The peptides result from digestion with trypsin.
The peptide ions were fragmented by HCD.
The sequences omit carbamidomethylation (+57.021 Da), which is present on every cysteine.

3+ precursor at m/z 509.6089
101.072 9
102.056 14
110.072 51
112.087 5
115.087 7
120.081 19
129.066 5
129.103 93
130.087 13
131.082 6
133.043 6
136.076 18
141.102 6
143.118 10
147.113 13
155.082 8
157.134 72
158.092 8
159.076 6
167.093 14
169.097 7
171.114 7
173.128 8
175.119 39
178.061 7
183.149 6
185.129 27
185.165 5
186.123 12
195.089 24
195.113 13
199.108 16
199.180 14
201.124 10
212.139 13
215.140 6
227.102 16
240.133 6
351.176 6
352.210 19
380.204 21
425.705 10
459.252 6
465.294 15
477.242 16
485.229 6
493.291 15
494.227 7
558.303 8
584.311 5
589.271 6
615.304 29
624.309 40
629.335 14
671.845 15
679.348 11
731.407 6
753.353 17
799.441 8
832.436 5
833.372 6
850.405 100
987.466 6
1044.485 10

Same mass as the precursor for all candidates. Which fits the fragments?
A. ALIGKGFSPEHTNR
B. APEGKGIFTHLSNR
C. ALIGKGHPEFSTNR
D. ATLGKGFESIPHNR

C, peptide ALIGKGHPEFSTNR. Matched b and y ions per candidate: 8 for A, 2 for B, 11 for C and 1 for D.

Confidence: 99%
Explained peaks: 175.119 [y1 +R]; 477.242 [y4 +STN]; 624.309 [y5 +F]; 753.353 [y6 +E]; 850.405 [y7 +P]; 425.705 [y7^2+]; 987.466 [y8 +H]; 1044.485 [y9 +G]; 615.304 [y11^2+ +GK]; 671.845 [y12^2+ +I]; 185.129 [b2 +AL]; 158.092 [y1-NH3]; 833.372 [y7-NH3]; 485.229 [y8-H2O^2+]; 157.134 [a2]; 143.118 [int(IG-CO)]; 167.093 [int(GH-CO)]; 171.114 [int(IG)]; 186.123 [int(GK)]; 195.089 [int(GH)]; 199.108 [int(PE-CO)]; 227.102 [int(PE)]; 380.204 [int(GKGH)]; 102.056 [imm(E)]; 110.072 [imm(H)]; 112.087 [imm(R-NH3)]; 120.081 [imm(F)]